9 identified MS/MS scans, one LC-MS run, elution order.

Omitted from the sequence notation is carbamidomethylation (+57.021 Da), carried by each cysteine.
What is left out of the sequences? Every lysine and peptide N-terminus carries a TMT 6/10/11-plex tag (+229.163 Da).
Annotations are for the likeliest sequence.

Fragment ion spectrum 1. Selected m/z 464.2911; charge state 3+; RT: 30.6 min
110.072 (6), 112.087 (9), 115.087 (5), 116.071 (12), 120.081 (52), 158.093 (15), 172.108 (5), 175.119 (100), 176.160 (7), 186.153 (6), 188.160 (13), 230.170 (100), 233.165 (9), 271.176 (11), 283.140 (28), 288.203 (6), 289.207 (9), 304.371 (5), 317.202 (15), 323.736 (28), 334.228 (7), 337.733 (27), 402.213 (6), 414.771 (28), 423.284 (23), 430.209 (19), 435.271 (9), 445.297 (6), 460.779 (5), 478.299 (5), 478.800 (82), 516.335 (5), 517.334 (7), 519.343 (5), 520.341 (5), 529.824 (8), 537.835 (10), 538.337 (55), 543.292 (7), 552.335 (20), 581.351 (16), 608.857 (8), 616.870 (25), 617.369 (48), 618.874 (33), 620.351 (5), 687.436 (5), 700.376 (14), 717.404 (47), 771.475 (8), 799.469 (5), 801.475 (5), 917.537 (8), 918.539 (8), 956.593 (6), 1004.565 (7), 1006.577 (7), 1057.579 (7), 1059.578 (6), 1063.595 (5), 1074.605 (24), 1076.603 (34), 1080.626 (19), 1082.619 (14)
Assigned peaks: 112.087: Imm-R-NH3, 120.081: Imm-F, 158.093: y1-NH3, 175.119: y1, 230.170: intact tag, 271.176: y2-NH3, 283.140: int(PGQ), 288.203: y2, 289.207: a1, 317.202: b1, 337.733: b2++, 414.771: b4++, 430.209: int(PGQF), 435.271: y3, 478.800: b5++, 537.835: y7++, 543.292: int(PGQFI), 552.335: b6++, 620.351: y5, 700.376: y6-NH3, 717.404: y6, 956.593: b5
Call: SKPGQFIR 0.99
Molecular formula: C58[13C]8H109N15[15N]2O15
Mass error: +1.2 ppm

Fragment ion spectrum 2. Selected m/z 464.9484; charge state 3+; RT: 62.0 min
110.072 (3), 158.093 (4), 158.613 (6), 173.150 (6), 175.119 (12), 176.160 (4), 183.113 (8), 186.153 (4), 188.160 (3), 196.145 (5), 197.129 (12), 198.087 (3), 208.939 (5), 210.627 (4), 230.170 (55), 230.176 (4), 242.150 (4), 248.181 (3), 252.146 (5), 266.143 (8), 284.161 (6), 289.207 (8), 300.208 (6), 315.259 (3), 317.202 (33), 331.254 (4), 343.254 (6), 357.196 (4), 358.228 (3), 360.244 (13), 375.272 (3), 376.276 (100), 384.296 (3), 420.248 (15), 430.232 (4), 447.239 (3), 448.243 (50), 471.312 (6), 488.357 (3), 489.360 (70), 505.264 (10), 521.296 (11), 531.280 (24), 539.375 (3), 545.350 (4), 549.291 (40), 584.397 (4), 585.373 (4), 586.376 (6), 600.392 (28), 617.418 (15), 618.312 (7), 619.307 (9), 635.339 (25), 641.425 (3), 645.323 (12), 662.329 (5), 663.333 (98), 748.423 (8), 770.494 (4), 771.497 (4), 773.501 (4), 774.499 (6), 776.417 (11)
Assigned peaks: 230.170: intact tag, 242.150: int(LQ), 289.207: a1, 317.202: b1, 376.276: y1, 420.248: a2, 430.232: b2-H2O, 448.243: b2, 489.360: y2, 521.296: a3, 531.280: b3-H2O, 549.291: b3, 600.392: y3-NH3, 617.418: y3, 635.339: a4, 645.323: b4-H2O, 663.333: b4, 748.423: a5, 776.417: b5
Call: SMTNLQIK 0.99
Molecular formula: C55[13C]8H111N13[15N]2O17S
Mass error: +1.5 ppm

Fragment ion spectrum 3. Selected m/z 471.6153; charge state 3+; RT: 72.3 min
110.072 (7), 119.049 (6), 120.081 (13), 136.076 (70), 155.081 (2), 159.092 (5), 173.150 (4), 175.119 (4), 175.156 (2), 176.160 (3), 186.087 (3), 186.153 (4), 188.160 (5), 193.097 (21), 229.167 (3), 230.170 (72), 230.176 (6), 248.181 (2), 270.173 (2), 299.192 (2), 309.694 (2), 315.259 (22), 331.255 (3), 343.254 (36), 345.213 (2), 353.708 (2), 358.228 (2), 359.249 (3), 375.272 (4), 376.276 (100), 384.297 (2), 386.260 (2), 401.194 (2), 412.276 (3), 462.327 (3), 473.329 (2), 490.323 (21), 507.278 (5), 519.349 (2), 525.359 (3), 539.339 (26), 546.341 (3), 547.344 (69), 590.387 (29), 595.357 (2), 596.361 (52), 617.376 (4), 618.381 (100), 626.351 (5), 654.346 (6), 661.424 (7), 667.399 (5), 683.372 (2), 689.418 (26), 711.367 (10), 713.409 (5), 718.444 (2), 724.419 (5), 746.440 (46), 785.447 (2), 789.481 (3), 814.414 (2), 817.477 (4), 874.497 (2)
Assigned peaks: 120.081: Imm-F, 136.076: Imm-Y, 186.087: int(GAG), 230.170: intact tag, 270.173: y2++, 315.259: a1, 343.254: b1, 359.249: y1-NH3, 376.276: y1, 462.327: a2, 490.323: b2, 519.349: a3, 539.339: y2, 547.344: b3, 590.387: a4, 596.361: y3, 618.381: b4, 661.424: a5, 667.399: y4, 689.418: b5, 718.444: a6, 724.419: y5, 746.440: b6, 789.481: a7, 817.477: b7, 874.497: b8
Call: IFGAAGAGYK 0.99
Molecular formula: C61[13C]8H107N13[15N]2O16
Mass error: +0.8 ppm

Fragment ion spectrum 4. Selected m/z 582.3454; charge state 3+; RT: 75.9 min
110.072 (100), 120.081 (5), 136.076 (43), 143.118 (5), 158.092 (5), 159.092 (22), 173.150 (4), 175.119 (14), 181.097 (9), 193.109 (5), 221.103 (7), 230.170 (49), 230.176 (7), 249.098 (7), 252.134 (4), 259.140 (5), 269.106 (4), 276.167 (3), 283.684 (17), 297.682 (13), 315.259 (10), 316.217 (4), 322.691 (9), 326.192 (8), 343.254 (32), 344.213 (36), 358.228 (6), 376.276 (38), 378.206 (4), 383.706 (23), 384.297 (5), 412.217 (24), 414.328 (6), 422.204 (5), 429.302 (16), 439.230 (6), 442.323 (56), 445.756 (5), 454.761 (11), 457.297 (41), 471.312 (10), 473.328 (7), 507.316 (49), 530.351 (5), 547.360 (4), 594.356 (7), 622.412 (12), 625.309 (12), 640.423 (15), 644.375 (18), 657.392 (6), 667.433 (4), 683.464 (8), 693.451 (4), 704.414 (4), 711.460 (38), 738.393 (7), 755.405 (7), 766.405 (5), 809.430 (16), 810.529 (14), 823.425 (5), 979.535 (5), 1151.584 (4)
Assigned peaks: 110.072: Imm-H, 136.076: Imm-Y, 230.170: intact tag, 269.106: int(HM), 315.259: a1, 322.691: y3++, 343.254: b1, 376.276: y1, 378.206: y4-NH3++, 414.328: a2, 442.323: b2, 507.316: y2, 622.412: b4-H2O, 640.423: b4, 644.375: y3, 683.464: a5, 693.451: b5-H2O, 711.460: b5, 755.405: y4-NH3, 810.529: b6
Call: LVPTAVYQHMK 0.99
Molecular formula: C75[13C]8H135N17[15N]2O19S
Mass error: +1.8 ppm

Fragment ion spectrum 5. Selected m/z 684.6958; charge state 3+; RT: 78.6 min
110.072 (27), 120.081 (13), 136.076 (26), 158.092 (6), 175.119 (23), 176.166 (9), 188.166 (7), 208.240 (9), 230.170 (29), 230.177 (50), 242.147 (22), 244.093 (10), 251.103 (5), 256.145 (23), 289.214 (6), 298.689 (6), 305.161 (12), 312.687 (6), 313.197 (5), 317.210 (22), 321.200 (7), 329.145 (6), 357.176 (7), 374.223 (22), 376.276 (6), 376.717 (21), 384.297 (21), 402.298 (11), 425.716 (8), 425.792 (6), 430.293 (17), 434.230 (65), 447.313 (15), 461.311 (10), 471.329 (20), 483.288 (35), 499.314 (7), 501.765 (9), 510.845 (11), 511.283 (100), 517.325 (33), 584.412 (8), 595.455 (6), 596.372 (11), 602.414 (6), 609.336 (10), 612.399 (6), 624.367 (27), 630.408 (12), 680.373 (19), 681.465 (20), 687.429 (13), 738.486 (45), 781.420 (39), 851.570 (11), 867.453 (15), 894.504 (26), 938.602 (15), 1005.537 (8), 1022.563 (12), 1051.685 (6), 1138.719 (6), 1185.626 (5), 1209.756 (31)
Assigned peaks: 110.072: Imm-H, 120.081: Imm-F, 136.076: Imm-Y, 158.092: y1-NH3, 175.119: y1, 230.170: intact tag, 244.093: int(QD), 256.145: b3++, 305.161: y2-NH3, 312.687: b4++, 357.176: int(IQD), 374.223: b2, 376.717: b5++, 425.716: b6-NH3++, 434.230: b6++, 483.288: a3, 511.283: b3, 596.372: a4, 609.336: y5, 624.367: b4, 680.373: y6, 781.420: y7, 867.453: b6, 894.504: y8, 1005.537: y9-NH3, 1022.563: y9, 1185.626: y10
Call: SGHIQDYQITASSIFR 0.99
Molecular formula: C88[13C]4H143N24[15N]O28
Mass error: +0.8 ppm

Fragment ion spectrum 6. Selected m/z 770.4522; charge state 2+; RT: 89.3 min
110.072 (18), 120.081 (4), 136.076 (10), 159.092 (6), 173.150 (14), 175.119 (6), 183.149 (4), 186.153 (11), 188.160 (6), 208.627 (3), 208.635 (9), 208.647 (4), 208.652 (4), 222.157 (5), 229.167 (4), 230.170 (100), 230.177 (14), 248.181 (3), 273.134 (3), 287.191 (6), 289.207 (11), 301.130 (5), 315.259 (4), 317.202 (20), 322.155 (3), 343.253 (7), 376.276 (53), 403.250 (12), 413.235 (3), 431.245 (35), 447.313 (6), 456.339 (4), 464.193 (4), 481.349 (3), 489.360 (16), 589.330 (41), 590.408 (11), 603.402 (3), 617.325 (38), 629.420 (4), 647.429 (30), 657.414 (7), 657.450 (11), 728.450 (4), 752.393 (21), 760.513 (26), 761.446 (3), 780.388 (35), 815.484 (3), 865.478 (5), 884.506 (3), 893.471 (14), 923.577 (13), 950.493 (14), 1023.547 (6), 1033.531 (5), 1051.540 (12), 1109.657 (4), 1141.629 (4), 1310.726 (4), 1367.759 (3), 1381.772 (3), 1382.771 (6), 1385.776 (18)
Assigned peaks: 136.076: Imm-Y, 159.092: Imm-W, 230.170: intact tag, 273.134: int(NW-CO), 289.207: a1, 301.130: int(NW), 317.202: b1, 376.276: y1, 403.250: a2, 413.235: b2-H2O, 431.245: b2, 464.193: int(NWY), 489.360: y2, 589.330: a3, 590.408: y3, 617.325: b3, 629.420: y4-H2O, 647.429: y4, 752.393: a4, 760.513: y5, 761.446: prec-H2O++, 780.388: b4, 865.478: a5, 893.471: b5, 923.577: y6, 950.493: b6, 1023.547: a7, 1033.531: b7-H2O, 1051.540: b7, 1109.657: y7
Call: SNWYLGTIK 0.99
Molecular formula: C67[13C]8H116N14[15N]2O18
Mass error: +2.3 ppm

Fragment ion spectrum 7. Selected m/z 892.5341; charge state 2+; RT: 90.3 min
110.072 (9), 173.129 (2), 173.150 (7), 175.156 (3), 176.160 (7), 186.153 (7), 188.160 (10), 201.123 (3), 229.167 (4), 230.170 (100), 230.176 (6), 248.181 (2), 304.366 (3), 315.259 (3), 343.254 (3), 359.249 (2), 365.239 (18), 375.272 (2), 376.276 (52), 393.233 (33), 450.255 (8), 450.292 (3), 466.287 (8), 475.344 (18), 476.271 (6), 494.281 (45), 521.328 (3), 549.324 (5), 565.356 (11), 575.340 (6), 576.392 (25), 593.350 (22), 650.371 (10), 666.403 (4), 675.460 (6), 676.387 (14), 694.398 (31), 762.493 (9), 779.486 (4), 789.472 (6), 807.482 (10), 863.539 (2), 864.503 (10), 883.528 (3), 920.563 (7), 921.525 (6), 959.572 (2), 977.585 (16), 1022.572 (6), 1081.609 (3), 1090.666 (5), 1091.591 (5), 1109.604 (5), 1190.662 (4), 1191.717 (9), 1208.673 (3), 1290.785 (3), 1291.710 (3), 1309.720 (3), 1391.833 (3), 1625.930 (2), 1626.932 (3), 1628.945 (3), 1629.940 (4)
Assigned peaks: 173.129: int(TV-CO), 201.123: int(TV), 230.170: intact tag, 359.249: y1-NH3, 365.239: a1, 376.276: y1, 393.233: b1, 466.287: a2, 475.344: y2, 476.271: b2-H2O, 494.281: b2, 565.356: a3, 575.340: b3-H2O, 576.392: y3, 593.350: b3, 666.403: a4, 675.460: y4, 676.387: b4-H2O, 694.398: b4, 762.493: y5, 779.486: a5, 789.472: b5-H2O, 807.482: b5, 863.539: y6, 864.503: b6, 883.528: prec-H2O++, 920.563: y7, 921.525: b7, 959.572: y8-H2O, 977.585: y8, 1022.572: b8, 1081.609: a9, 1090.666: y9, 1091.591: b9-H2O, 1109.604: b9, 1190.662: b10-H2O, 1191.717: y10, 1208.673: b10, 1290.785: y11, 1291.710: b11-H2O, 1309.720: b11, 1391.833: y12
Call: YTVTLGGTSVTVK 0.99
Molecular formula: C75[13C]8H140N16[15N]2O24
Mass error: +2.2 ppm

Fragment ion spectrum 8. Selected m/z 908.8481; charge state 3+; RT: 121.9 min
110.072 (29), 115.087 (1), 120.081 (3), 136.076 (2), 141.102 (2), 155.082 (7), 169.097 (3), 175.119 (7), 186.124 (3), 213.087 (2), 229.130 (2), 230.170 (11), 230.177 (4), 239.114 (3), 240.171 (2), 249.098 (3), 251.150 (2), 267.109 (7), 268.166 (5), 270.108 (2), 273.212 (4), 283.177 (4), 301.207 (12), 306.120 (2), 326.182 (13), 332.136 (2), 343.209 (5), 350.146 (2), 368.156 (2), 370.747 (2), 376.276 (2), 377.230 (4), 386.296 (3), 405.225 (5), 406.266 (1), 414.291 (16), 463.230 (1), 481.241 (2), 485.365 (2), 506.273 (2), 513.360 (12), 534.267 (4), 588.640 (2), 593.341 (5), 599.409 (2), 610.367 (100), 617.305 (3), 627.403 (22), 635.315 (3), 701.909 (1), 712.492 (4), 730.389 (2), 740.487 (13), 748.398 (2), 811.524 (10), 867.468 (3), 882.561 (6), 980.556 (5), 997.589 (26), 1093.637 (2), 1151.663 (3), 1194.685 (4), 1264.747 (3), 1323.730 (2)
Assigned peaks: 110.072: Imm-H, 141.102: int(PA-CO), 155.082: int(PG), 169.097: int(PA), 175.119: y1, 213.087: int(DP), 229.130: y2-NH3, 230.170: intact tag, 239.114: int(HE-CO), 249.098: int(HE-H2O), 251.150: int(LH), 267.109: int(HE), 268.166: int(PGL), 270.108: int(DPG), 273.212: a1, 301.207: b1, 326.182: y3-NH3, 343.209: y3, 350.146: int(HET-H2O), 368.156: int(HET), 386.296: a2, 405.225: int(PGLH), 414.291: b2, 481.241: int(LHET), 485.365: a3, 513.360: b3, 534.267: int(PGLHE), 593.341: y6-NH3, 599.409: a4, 610.367: y6, 627.403: b4, 635.315: int(PGLHET), 712.492: a5, 740.487: b5, 811.524: b6, 867.468: y9, 882.561: b7, 980.556: y10, 997.589: b8, 1093.637: y11, 1151.663: b10, 1194.685: y12, 1264.747: b11, 1323.730: y13
Call: ALVNLAADPGLHETLLAADPGLPAR 0.99
Molecular formula: C119[13C]4H203N32[15N]O36
Mass error: +1.9 ppm

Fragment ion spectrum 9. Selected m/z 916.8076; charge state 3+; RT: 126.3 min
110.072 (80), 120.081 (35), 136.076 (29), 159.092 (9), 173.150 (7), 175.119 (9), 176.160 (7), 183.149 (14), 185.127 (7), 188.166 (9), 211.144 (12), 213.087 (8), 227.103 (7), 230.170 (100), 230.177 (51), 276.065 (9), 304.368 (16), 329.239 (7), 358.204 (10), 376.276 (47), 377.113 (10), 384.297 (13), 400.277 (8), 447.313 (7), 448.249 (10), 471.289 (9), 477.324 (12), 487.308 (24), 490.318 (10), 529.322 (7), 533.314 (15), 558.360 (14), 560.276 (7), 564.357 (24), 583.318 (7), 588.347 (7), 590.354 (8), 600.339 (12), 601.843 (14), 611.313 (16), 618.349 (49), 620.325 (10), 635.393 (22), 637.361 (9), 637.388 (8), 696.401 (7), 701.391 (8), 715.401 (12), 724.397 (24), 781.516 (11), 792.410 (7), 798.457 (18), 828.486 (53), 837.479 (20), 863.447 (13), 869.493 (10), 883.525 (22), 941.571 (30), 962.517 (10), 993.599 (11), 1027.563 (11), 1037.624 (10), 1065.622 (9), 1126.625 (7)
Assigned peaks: 136.076: Imm-Y, 230.170: intact tag, 329.239: b1, 376.276: y1, 377.113: int(TCD), 400.277: b2, 477.324: y2, 487.308: b3, 564.357: y3, 590.354: a4, 600.339: b4-H2O, 618.349: b4, 635.393: y4, 715.401: b5, 798.457: y5, 828.486: b6, 869.493: y6, 941.571: b7, 1027.563: y8, 1126.625: y9
Call: VASMPLISSTCDMVSAAYASTK 0.99
Molecular formula: C112[13C]8H200N26[15N]2O38S3
Mass error: +2.2 ppm

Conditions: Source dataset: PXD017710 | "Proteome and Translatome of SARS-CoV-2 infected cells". Organism: Homo sapiens. Human cells were infected with SARS-CoV-2 and their proteome and translatome were profiled at 2, 6, 10 and 24 hours after infection. Samples were multiplexed with TMT labelling, with a bridge channel of control sample, and the pooled multiplex was fractionated by high-pH reversed-phase chromatography. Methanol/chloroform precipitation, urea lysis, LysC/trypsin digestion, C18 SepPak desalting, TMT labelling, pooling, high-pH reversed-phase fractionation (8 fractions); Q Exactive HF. The sample: run type: fraction series; material: cells; fraction: 7. Proteins were digested with trypsin. Which instrument and fragmentation? Q Exactive HF and HCD.